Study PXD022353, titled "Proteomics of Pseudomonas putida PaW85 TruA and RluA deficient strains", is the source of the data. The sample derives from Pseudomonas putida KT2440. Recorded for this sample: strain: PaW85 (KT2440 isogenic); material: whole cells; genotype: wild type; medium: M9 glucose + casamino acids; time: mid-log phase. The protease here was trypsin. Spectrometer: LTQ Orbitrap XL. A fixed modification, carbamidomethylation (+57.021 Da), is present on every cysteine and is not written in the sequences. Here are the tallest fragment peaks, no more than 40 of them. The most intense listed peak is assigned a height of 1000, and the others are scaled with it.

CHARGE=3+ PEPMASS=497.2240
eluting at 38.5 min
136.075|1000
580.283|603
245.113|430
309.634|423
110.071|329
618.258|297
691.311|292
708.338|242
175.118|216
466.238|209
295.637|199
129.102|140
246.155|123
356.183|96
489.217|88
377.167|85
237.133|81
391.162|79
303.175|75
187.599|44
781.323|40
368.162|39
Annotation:
175.118  y1
303.175  y2
466.238  y3
580.283  y4
708.338  y5
237.133  b2
187.599  b3^2+
489.217  b4
245.113  b4^2+
618.258  b5
309.634  b5^2+
781.323  b6
391.162  b6^2+
691.311  y5-NH3
356.183  b3-H2O
110.071  immonium H
136.075  immonium Y
Best hit: HVHDEYQNYQR with an M+1 precursor, probable, 90%
Mods: none
Calculated mass: 1487.6542 Da
Matched intensity: 89%
Bond coverage: 9 of 10
Order not fixed by the main ion series: H1-V2